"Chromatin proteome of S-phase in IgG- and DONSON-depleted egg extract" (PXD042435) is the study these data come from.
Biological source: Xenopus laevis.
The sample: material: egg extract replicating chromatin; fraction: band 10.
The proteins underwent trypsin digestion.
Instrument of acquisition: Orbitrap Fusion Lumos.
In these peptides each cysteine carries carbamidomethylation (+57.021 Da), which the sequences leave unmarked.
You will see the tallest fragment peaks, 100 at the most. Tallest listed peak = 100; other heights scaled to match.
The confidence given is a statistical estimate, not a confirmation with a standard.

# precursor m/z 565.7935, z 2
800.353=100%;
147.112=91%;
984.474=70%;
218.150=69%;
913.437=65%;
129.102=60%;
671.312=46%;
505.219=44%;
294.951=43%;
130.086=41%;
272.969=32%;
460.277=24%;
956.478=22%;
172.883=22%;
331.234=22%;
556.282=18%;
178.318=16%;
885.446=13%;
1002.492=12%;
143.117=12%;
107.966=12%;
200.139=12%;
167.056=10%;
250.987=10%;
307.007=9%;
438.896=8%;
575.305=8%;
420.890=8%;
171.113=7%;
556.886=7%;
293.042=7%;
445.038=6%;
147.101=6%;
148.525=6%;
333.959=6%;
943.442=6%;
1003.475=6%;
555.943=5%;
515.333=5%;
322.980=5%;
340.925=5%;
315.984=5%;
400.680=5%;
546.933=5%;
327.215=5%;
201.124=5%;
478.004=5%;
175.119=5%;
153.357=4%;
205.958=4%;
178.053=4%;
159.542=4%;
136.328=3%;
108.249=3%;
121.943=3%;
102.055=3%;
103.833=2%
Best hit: AVRNDDELAK
Confidence: 0.99
Theoretical neutral mass: 1129.5728 Da
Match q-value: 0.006
Specificity: one end was not made by the enzyme
Residues the ladder does not order: A1-V2, N4-D5
Peak annotations: 147.112 = y1 | 218.150 = y2 | 331.234 = y3 | 460.277 = y4 | 575.305 = y5 | 171.113 = b2 | 327.215 = b3 | 556.282 = b5 | 671.312 = b6 | 800.353 = b7 | 400.680 = b7^2+ | 913.437 = b8 | 984.474 = b9 | 129.102 = y1-H2O | 130.086 = y1-NH3 | 200.139 = y2-H2O | 201.124 = y2-NH3 | 943.442 = y8-NH3 | 143.117 = a2 | 885.446 = a8 | 956.478 = a9 | 102.055 = imm E